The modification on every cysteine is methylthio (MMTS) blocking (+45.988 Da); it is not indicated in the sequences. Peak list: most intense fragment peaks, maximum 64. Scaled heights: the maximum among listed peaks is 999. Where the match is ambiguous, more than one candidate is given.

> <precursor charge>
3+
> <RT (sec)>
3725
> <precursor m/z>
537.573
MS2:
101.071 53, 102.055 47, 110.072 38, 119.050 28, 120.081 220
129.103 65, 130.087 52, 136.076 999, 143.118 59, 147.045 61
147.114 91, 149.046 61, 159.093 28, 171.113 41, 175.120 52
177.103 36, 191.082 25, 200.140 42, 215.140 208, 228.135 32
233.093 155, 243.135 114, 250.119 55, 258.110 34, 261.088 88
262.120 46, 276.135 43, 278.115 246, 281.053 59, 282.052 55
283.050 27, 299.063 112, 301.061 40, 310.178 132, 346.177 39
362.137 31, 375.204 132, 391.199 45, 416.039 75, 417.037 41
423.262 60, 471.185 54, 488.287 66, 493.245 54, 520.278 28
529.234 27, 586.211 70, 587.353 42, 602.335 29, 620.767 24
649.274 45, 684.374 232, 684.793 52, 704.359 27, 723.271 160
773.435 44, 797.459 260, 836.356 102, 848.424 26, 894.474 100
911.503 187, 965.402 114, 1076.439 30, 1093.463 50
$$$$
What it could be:
1. LEAGFQELHDCFR (prob. 99%)
Molecular formula: C70H103N19O21S2
Calculated monoisotopic mass: 1609.7017 Da
Share of listed intensity explained: 27%
Backbone bonds with an ion: 10 of 12
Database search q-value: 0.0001
Species: Saccharomyces cerevisiae
Observed mass: 1609.697 Da
Peak identities: 175.12 (y1); 471.19 (y3); 586.21 (y4); 723.27 (y5); 362.14 (y5^2+); 836.36 (y6); 965.40 (y7); 1093.46 (y8); 620.77 (y9^2+); 649.27 (y10^2+); 684.79 (y11^2+); 243.14 (b2); 1076.44 (y8-NH3); 215.14 (a2); 258.11 (int. EAG); 276.14 (int. AGF); 101.07 (immonium Q); 102.06 (immonium E); 110.07 (immonium H); 120.08 (immonium F)
Probable second peptide in the scan: YNLFNLYK (2+), giving 147.11 (y1); 278.12 (b2); 310.18 (y2); 391.20 (b3); 423.26 (y3); 684.37 (y5); 797.46 (y6); 911.50 (y7)

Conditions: Species of origin: Saccharomyces cerevisiae. Sample details: material: mitochondria; method: Orbitrap Exploris 480, DDA positive mode. enzyme=trypsin.